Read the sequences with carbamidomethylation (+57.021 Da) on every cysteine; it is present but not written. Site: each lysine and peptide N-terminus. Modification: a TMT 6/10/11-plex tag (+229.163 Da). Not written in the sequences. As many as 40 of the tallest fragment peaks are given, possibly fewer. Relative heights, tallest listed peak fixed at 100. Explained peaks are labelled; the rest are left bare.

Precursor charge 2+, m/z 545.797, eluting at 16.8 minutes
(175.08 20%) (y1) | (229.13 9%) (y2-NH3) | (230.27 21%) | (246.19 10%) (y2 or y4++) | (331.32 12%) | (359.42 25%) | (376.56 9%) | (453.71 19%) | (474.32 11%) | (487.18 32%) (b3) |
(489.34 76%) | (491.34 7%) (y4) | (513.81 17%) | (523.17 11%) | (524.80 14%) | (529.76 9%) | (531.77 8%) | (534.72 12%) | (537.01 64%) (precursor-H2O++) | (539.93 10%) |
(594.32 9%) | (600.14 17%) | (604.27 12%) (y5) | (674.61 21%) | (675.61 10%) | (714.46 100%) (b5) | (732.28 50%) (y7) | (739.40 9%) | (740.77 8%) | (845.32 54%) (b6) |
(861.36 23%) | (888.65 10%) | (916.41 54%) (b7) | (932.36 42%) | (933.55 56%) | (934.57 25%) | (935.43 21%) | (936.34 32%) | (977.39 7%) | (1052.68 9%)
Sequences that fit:
1. EGALNMAR (prob. 99%)
Mods: only the fixed ones; Formula: C42[13C]4H80N13[15N]O14S; Calculated monoisotopic mass: 1089.5804 Da; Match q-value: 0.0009; Observed mass: 1089.579 Da; Residues whose order the peaks leave open: G2-A3

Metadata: Species in the dataset: Homo sapiens and Mus musculus. Experimental condition: material: sorted blood reticulocytes; method: TMT multiplexed, SPS-MS3 with FAIMS; fraction: BPRP fraction 12. Digestion of the proteins employed trypsin. Fragmentation was carried out by CID. Fragment m/z values are accurate only to about 0.5.